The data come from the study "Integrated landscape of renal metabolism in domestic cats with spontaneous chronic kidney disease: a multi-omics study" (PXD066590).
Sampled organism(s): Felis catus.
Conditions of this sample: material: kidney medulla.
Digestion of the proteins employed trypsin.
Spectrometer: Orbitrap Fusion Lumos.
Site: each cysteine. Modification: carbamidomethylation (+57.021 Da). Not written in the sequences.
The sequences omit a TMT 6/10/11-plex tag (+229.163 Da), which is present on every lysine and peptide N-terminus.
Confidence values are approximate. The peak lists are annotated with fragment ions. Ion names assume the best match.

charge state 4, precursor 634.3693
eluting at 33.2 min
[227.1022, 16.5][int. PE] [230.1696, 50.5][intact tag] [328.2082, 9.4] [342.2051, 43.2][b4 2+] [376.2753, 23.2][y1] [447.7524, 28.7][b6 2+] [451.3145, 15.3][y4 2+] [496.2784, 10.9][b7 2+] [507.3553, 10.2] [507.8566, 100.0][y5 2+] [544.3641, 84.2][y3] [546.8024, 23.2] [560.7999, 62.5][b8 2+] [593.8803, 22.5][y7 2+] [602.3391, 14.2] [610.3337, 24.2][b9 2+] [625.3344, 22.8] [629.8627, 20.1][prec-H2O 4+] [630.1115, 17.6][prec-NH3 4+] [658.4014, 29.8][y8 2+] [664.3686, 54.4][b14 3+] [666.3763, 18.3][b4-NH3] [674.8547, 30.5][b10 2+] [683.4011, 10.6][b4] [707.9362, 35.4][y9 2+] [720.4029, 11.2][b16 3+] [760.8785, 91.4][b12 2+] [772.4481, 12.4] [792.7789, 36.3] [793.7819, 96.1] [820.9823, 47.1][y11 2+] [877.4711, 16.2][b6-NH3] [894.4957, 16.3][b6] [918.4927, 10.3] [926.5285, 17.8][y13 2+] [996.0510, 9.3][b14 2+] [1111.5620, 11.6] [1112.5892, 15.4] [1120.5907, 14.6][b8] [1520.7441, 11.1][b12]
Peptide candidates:
1. ARPEPNPEVEGDLKPAK	99%
Precursor error: +0.3 ppm; Cleavages seen: 10 of 16; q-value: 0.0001; Source protein: NADH dehydrogenase [ubiquinone] 1 alpha subcomplex subunit 8 (NDUFA8, A0ABI7XNX2); Species: Felis catus; Neutral mass: 2533.448 Da; Residues the ladder does not order: A1-E4, P5-N6, G11-D12, P15-A16